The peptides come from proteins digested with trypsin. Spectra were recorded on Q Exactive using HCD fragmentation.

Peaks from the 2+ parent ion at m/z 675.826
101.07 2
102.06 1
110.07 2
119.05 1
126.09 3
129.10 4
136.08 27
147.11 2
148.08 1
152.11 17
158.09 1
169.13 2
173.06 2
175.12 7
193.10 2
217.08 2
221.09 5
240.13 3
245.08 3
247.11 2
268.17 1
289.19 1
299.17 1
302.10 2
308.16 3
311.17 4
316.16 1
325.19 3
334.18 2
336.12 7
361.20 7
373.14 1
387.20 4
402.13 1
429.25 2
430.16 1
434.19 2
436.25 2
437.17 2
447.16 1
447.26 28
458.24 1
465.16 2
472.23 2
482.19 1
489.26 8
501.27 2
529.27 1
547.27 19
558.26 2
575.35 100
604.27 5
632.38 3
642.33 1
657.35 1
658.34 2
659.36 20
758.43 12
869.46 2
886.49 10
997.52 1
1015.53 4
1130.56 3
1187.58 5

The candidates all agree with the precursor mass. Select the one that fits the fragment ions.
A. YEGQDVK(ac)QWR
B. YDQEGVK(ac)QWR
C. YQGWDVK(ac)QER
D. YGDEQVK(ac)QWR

Candidate D, YGDEQVK(ac)QWR.

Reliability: high, 90%
Annotated peaks:
| m/z | ion |
|---|---|
| 101.07 | imm. Q |
| 102.06 | imm. E |
| 126.09 | imm. K(ac)-NH3 |
| 136.08 | imm. Y |
| 158.09 | y1-NH3 |
| 175.12 | y1 |
| 193.10 | a2 |
| 221.09 | b2 |
| 302.10 | internal GDE |
| 336.12 | b3 |
| 361.20 | y2 |
| 373.14 | internal DEQ |
| 430.16 | internal GDEQ |
| 437.17 | a4 |
| 465.16 | b4 |
| 472.23 | y3-NH3 |
| 489.26 | y3 |
| 642.33 | y4-NH3 |
| 659.36 | y4 |
| 758.43 | y5 |
| 869.46 | y6-NH3 |
| 886.49 | y6 |
| 997.52 | y7-H2O |
| 1015.53 | y7 |
| 1130.56 | y8 |
| 1187.58 | y9 |